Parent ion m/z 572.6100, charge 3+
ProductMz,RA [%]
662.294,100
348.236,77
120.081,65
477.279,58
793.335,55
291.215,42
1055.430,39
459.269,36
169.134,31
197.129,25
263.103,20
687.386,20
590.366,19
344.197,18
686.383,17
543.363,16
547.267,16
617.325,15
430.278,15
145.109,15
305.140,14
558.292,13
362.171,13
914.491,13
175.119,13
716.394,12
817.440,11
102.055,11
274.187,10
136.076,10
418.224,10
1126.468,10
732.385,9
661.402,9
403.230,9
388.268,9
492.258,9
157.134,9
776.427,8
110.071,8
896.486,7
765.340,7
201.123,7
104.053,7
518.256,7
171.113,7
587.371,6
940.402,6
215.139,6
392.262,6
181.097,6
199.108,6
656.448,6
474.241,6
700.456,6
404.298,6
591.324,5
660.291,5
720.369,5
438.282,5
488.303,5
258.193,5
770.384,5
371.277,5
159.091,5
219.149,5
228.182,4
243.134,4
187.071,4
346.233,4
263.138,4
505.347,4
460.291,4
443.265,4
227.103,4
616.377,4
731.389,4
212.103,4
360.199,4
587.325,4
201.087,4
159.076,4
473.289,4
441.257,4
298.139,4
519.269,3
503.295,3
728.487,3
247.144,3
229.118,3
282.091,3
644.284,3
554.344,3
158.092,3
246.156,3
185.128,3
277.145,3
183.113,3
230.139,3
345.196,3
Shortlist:
#1 (+144.10)-C(+57.02)LEDMFDALEGK(+144.10) (99%)
Chemical formula: C68[13C]6H118N16[15N]2O24S2 | Calculated monoisotopic mass: 1714.8150 Da | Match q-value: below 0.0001 | Precursor neutral mass: 1714.808 Da | Residues the ladder does not order: none
Peak identities: 102.055 immonium E; 104.053 immonium M; 120.081 immonium F; 145.109 tag ion; 157.134 internal AL-CO; 159.076 internal DA-CO; 185.128 internal AL; 187.071 internal DA; 215.139 internal LE-CO; 230.139 y3-H2O++; 243.134 internal LE; 263.103 internal FD; 274.187 y1-NH3; 277.145 a1; 291.215 y1; 305.140 b1; 348.236 y2; 418.224 b2; 459.269 y3-H2O; 477.279 y3; 519.269 a3; 547.267 b3; 590.366 y4; 644.284 b4-H2O; 661.402 y5; 662.294 b4; 765.340 a5; 776.427 y6; 793.335 b5; 940.402 b6; 1055.430 b7; 1126.468 b8

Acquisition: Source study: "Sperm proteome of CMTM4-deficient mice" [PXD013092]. Derived from Mus musculus. Experimental condition: material: sperm; itraq mix: Cmtm4 knockout and wild type. enzyme=trypsin. These spectra were measured on Q Exactive.